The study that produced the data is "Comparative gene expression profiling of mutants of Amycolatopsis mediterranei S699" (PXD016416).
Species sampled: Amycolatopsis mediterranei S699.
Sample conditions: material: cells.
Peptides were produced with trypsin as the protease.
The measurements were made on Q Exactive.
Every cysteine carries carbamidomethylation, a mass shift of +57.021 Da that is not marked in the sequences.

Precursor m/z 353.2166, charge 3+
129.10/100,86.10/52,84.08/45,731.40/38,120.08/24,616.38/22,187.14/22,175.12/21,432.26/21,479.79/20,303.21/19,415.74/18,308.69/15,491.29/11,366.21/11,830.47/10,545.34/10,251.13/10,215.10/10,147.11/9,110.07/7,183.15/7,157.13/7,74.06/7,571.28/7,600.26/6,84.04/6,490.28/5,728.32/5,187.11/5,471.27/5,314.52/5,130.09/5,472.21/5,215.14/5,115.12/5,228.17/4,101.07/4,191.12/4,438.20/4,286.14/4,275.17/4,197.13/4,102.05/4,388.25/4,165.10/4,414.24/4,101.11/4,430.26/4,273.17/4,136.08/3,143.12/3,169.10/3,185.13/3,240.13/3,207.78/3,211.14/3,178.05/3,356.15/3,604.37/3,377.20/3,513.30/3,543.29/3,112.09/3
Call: VKVDALEKR
Estimated confidence: secure, 99%
Modifications: none
Formula: C46H84N14O14
Calculated mass: 1056.6291 Da
Mass error: -1.1 ppm
Explained intensity: 54%
From protein: Metal ABC transporter periplasmic protein (RAM_44635, A0A9R0UDR5)
Protein positions: 174-182
Species: Amycolatopsis mediterranei
Precursor neutral mass: 1056.628 Da
Peak labels:
  175.12 y1
  303.21 y2
  432.26 y3
  545.34 y4
  273.17 y4(2+)
  616.38 y5
  308.69 y5(2+)
  731.40 y6
  366.21 y6(2+)
  830.47 y7
  415.74 y7(2+)
  479.79 y8(2+)
  228.17 b2
  513.30 b5
  471.27 y8-NH3(2+)
  211.14 b2-NH3
  157.13 int. AL-CO
  185.13 int. AL
  187.11 int. VD-CO
  215.10 int. VD
  286.14 int. VDA
  84.04 immonium E-H2O
  84.08 immonium K-NH3
  86.10 immonium L/I
  101.11 immonium K
  102.05 immonium E
  112.09 immonium R-NH3
Probable co-eluting peptide: DREAVVIGAK [z=3] - y1 147.11, y3 275.17, y4 388.25, b4 472.21, b5 571.28